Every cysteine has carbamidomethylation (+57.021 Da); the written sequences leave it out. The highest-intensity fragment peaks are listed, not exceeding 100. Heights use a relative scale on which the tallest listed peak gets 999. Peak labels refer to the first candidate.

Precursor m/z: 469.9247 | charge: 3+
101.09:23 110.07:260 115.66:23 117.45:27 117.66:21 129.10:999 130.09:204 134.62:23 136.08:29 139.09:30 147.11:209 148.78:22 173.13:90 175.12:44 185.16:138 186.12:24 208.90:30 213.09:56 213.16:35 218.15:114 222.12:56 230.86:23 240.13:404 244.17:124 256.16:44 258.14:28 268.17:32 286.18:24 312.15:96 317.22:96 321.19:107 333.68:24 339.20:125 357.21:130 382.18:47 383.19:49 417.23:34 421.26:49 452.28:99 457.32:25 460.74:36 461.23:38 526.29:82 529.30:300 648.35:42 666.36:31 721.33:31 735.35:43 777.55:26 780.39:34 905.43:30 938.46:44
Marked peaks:
y1: 147.11
y2: 218.15
y3: 317.22
y5: 529.30
y6: 666.36
y6++: 333.68
y7: 780.39
y9: 938.46
y10++: 526.29
b2: 258.14
b3: 357.21
y1-H2O: 129.10
y1-NH3: 130.09
y6-H2O: 648.35
y7-NH3++: 382.18
y9-H2O++: 460.74
y9-NH3++: 461.23
b2-H2O: 240.13
b3-H2O: 339.20
b4-H2O: 452.28
int VL-CO: 185.16
int PD: 213.09
int VL: 213.16
int PDV: 312.15
int PDVA: 383.19
Imm-H: 110.07
Rank 1: EKVLGTNHPDVAK
ID confidence: high, 99%
Mods: none
Molecular formula: C61H102N18O20
Calculated mass: 1406.7518 Da
Matched intensity: 78%
Bond coverage: 9 of 12
Source protein: Kinesin light chain 4 (KLC4, Q9NSK0)
Position in protein: 326-338
Protein's organism: Homo sapiens
Order not shown by the fragments: E1-K2, G5-T6, P9-D10

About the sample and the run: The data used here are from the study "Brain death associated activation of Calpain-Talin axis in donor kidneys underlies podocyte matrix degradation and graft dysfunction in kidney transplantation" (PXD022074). The sample was obtained from Homo sapiens. Protease: trypsin. Mass spectrometer: Q Exactive HF.